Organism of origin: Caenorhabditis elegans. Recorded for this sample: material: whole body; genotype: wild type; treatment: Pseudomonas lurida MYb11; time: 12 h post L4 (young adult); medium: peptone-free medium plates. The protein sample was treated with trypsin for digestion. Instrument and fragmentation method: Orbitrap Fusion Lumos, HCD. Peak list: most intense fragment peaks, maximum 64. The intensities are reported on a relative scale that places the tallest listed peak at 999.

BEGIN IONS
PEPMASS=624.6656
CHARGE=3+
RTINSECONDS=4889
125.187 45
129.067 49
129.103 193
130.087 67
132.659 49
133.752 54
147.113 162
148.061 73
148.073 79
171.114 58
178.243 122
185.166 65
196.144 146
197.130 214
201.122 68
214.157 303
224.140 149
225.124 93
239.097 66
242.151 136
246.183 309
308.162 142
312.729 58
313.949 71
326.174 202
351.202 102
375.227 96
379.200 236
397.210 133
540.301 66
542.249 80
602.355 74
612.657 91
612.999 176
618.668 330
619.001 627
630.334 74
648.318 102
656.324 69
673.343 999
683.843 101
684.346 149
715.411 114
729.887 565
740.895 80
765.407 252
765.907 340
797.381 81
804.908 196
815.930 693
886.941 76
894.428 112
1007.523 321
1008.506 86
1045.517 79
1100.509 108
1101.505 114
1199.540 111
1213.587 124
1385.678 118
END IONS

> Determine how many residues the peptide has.
18 amino acid residues.

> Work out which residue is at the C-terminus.
Lysine, i.e. K.

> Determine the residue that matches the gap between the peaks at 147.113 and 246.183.
Taking the difference yields 99.070, in agreement with valine (V), residue mass 99.068.

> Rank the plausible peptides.
#1 QLTALGSRPSGSDNLEVK	0.99

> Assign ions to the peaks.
{"673.343": "y13++", "815.930": "y16++", "619.001": "precursor-NH3+++", "729.887": "y14++", "765.907": "y15++ iso1", "618.668": "precursor-H2O+++", "246.183": "y2+", "214.157": "a2+", "765.407": "y15++", "326.174": "b3-NH3+", "804.908": "b16-H2O++", "129.103": "y1-H2O+", "147.113": "y1+", "224.140": "b2-H2O+", "684.346": "b14-H2O++ iso1", "242.151": "b2+", "397.210": "b4-NH3+", "683.843": "b14-H2O++", "375.227": "y3+", "225.124": "b2-NH3+", "1045.517": "y10+", "602.355": "y5+", "130.087": "y1-NH3+", "171.114": "LG internal"}

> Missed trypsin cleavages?
Zero.

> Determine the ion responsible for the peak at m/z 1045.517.
That peak, m/z 1045.517, is y10+: the last 10 residues (PSGSDNLEVK), charge 1+.

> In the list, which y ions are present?
y1, y2, y3, y5, y10, y13, y14, y15 and y16.